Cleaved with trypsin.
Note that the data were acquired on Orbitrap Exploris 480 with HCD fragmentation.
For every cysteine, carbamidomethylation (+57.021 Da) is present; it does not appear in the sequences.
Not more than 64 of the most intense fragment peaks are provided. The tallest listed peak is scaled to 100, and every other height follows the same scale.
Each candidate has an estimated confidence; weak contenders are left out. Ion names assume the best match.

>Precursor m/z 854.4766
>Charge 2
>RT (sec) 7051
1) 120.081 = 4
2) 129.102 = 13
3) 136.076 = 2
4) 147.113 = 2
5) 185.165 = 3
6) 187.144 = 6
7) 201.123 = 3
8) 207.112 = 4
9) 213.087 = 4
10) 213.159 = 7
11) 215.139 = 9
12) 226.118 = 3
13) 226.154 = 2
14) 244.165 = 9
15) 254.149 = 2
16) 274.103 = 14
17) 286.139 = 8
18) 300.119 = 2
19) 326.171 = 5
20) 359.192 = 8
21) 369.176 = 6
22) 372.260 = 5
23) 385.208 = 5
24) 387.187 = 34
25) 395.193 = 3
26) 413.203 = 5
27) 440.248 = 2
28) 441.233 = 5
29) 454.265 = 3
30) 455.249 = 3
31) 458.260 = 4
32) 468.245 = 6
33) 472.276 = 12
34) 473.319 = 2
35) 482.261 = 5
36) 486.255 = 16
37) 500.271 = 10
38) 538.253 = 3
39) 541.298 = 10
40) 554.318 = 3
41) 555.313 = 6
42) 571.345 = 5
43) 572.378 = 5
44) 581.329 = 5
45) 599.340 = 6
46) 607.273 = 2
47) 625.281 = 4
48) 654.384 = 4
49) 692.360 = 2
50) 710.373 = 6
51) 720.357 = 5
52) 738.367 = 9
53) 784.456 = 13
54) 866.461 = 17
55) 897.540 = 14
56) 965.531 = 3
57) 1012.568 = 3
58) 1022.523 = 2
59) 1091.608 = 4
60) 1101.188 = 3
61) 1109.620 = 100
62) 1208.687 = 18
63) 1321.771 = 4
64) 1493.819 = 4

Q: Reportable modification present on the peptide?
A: No, nothing to report.

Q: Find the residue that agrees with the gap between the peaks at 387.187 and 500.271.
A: The step is 113.084; leucine or isoleucine (L/I) has residue mass 113.084 and matches it.

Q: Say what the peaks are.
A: y1 +K = 147.11 | y2 +P = 244.17 | y3 +K = 372.26 | y5 +SL = 572.38 | y7 +PD = 784.46 | y8 +L = 897.54 | y9 +D = 1012.57 | y10 +P = 1109.62 | y10++ = 555.31 | y11 +V = 1208.69 | y12 +I = 1321.77 | y14 +GD = 1493.82 | b2 +LT = 215.14 | b4 +GD = 387.19 | b5 +I = 500.27 | b6 +V = 599.34 | y1-H2O = 129.10 | y2-H2O = 226.15 | y10-H2O = 1091.61 | b3-H2O = 254.15 | b4-H2O = 369.18 | b5-H2O = 482.26 | b6-H2O = 581.33 | a2 = 187.14 | a4 = 359.19 | a5 = 472.28 | a6 = 571.35 | internal IV-CO = 185.17 | internal SL = 201.12 | internal PD = 213.09 | internal IV = 213.16 | internal TGD = 274.10 | internal GDI = 286.14 | internal PDS = 300.12 | internal PDL = 326.17 | internal GDIV = 385.21 | internal LPDS = 413.20 | internal PDLPD = 538.25 | internal PDSLK = 541.30 | internal PDLPDS = 625.28

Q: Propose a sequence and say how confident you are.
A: LTGDIVPDLPDSLKPK
Probability correct: 0.99

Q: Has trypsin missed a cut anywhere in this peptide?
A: Zero.

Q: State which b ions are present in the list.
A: b2, b4, b5 and b6.

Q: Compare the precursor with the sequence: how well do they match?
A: m/z calculated: 854.4800. Resulting error: -4.0 ppm.

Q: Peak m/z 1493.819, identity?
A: You are looking at y14 at m/z 1493.819, which corresponds to the last 14 residues (GDIVPDLPDSLKPK), charge 1+.